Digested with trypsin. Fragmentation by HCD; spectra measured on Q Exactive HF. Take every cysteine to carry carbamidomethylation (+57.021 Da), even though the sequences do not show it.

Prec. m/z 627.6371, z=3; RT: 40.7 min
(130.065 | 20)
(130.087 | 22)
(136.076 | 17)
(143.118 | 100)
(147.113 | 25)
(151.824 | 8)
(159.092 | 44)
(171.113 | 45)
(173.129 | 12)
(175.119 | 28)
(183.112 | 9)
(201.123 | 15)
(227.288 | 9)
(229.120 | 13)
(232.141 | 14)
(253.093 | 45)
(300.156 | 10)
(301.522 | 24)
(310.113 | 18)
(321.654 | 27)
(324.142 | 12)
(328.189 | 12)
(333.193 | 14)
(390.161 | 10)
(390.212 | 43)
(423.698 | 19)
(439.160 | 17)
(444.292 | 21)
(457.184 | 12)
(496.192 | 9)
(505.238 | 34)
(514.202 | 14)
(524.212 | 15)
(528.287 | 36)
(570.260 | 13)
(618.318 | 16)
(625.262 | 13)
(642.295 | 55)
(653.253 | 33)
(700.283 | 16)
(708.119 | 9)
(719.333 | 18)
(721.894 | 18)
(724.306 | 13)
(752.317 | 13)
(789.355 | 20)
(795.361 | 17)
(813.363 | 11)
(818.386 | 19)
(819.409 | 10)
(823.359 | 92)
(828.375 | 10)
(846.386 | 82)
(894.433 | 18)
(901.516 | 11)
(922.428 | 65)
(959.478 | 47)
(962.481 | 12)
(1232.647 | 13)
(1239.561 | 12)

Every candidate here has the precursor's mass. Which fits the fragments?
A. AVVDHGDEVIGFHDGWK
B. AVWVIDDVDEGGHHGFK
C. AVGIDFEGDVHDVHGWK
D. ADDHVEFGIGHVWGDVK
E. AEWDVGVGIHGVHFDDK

Final answer: A, AVVDHGDEVIGFHDGWK.

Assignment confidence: 99%
Fragment assignments:
* 147.113 = y_1
* 333.193 = y_2
* 390.212 = y_3
* 505.238 = y_4
* 642.295 = y_5
* 321.654 = y_5 2+
* 789.355 = y_6
* 846.386 = y_7
* 423.698 = y_7 2+
* 959.478 = y_8
* 171.113 = b_2
* 823.359 = b_8
* 922.428 = b_9
* 130.087 = y_1-NH3
* 828.375 = y_7-H2O
* 143.118 = a_2
* 795.361 = a_8
* 894.433 = a_9
* 201.123 = internal-EV-CO
* 229.120 = internal-EV
* 253.093 = internal-DH
* 310.113 = internal-DHG
* 439.160 = internal-HGDE
* 457.184 = internal-GFHD
* 496.192 = internal-HDGW
* 159.092 = imm. W